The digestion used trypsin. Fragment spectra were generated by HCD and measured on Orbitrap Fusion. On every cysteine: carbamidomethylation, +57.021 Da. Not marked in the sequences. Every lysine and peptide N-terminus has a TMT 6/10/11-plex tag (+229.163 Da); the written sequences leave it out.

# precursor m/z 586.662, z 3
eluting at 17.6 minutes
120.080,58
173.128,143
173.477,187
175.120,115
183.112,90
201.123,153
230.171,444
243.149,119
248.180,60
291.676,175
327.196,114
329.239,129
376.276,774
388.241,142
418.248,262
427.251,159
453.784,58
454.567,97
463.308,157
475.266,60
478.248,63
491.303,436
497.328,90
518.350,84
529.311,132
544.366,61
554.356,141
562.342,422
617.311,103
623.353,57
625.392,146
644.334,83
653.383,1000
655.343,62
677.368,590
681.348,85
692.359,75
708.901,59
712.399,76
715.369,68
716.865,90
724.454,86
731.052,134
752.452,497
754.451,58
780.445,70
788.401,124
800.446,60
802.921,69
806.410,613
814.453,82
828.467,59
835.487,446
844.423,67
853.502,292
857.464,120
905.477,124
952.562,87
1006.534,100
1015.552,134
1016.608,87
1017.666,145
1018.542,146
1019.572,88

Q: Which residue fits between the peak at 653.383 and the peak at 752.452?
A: It works out to 99.069, which fits valine (V) (residue mass 99.068).

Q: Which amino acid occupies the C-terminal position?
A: Lysine, symbol K.

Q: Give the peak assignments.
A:
y1 376.28
y2 491.30
y3 562.34
y4 677.37
y5 806.41
y6 905.48
y7 1006.53
b2 388.24
b5 653.38
b6 752.45
b7 853.50
b8 952.56
y5-H2O 788.40
b7-H2O 835.49
a5 625.39
a6 724.45
internal-VT-CO 173.13
internal-VT-H2O 183.11
internal-VT 201.12
intact tag 230.17

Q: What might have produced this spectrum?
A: TGPPAVTVEDADK
Chance of being right: 0.99
Other possibilities: none

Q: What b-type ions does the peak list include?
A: b2, b5, b6, b7 and b8.

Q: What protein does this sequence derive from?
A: Protein disulfide-isomerase (PDI, O48949), residues 156 to 168.

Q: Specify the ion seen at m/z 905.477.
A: mz=905.477; ion=y6; description=the last 6 residues (VEDADK), charge 1+